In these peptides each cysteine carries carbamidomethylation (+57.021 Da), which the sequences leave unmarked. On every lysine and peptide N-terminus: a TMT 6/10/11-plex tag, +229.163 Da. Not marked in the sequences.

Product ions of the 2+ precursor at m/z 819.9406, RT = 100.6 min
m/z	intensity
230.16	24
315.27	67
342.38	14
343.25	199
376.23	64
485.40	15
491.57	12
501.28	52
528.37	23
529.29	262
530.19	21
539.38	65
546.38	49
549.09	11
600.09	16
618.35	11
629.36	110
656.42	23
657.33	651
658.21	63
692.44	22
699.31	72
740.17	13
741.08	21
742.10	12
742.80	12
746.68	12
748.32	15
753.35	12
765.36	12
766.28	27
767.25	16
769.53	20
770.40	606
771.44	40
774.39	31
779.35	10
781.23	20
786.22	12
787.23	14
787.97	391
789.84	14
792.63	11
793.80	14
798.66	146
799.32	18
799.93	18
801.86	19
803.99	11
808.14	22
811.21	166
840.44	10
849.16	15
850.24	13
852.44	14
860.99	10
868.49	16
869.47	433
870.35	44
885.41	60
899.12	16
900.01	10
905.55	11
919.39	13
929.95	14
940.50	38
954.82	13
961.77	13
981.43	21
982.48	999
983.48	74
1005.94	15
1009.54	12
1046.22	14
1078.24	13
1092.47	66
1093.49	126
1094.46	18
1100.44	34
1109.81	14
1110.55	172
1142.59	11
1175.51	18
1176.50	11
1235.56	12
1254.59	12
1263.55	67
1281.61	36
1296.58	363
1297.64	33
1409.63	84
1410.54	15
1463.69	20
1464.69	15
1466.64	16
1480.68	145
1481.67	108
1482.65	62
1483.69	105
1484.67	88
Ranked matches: {"LWQPDACYK": "high, 99%"}
PTMs: only the fixed ones
Elemental formula: C70[13C]8H117N15[15N]2O19S
Monoisotopic mass: 1637.8641 Da
Error: +1.5 ppm
Matched intensity: 70%
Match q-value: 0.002
Protein: Anillin (ANLN, Q9NQW6)
Precursor neutral mass: 1637.867 Da
Assigned peaks: 982.48 is y6; 657.33 is b3; 770.40 is y4; 869.47 is b5; 1296.58 is y8; 529.29 is b2; 343.25 is b1; 1110.55 is y7; 811.21 is p-H2O^2+; 1093.49 is y7-NH3; 629.36 is a3; 983.48 is y6 M+1; 699.31 is y3; 315.27 is a1; 1263.55 is b8; 1092.47 is y7-H2O; 539.38 is y2; 376.23 is y1; 658.21 is b3 M+1; 885.41 is y5; 501.28 is a2; 870.35 is b5 M+1; 771.44 is y4 M+1; 940.50 is b6; 1100.44 is b7; 1297.64 is y8 M+1; 530.19 is b2 M+1; 1094.46 is y7-NH3 M+1

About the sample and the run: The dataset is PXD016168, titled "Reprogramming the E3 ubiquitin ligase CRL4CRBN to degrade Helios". Taxon: Homo sapiens. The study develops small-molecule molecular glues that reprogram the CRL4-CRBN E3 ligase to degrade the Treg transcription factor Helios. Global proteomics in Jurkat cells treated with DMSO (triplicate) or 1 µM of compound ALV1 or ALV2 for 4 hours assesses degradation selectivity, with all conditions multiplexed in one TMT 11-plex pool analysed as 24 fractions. The sample: run type: fraction series; strain: Jurkat; material: cells; health: T-cell acute lymphoblastic leukemia cell line; time: 4 hours; tmt channels: vehicle (DMSO) x3, ALV1 1 µM, ALV2 1 µM; fraction: 4. The protein sample was treated with trypsin for digestion. MS/MS on Orbitrap Fusion Lumos, fragmentation by CID. Fragment m/z values are accurate only to about 0.5.